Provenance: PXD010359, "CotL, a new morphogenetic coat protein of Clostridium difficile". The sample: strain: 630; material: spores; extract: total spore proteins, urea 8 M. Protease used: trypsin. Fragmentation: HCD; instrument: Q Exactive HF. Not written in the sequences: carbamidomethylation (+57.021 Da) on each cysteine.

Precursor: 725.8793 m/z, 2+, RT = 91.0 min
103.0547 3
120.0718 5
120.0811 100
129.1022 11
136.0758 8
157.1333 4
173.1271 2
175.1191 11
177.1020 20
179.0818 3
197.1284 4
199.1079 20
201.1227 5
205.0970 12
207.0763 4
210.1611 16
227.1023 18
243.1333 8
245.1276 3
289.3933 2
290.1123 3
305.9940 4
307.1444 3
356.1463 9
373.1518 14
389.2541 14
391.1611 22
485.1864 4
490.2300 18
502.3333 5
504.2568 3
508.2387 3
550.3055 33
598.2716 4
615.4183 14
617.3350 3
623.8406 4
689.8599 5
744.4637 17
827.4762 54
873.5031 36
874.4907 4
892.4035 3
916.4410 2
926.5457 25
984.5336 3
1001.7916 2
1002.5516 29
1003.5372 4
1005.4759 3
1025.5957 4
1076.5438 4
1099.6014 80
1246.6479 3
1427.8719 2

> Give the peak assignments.
- 175.1191: y1 +R
- 389.2541: y3 +TL
- 502.3333: y4 +I
- 615.4183: y5 +L
- 744.4637: y6 +E
- 873.5031: y7 +E
- 1002.5516: y8 +E
- 1099.6014: y9 +P
- 550.3055: y9(2+)
- 623.8406: y10(2+) +F
- 205.0970: b2 +GF
- 984.5336: y8-H2O
- 177.1020: a2
- 199.1079: int(PE-CO)
- 227.1023: int(PE)
- 243.1333: int(EL)
- 245.1276: int(FP)
- 356.1463: int(PEE)
- 485.1864: int(PEEE)
- 598.2716: int(PEEEL)
- 120.0811: imm. F

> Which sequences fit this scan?
GFFPEEELITLR
ID confidence: near certain, 99%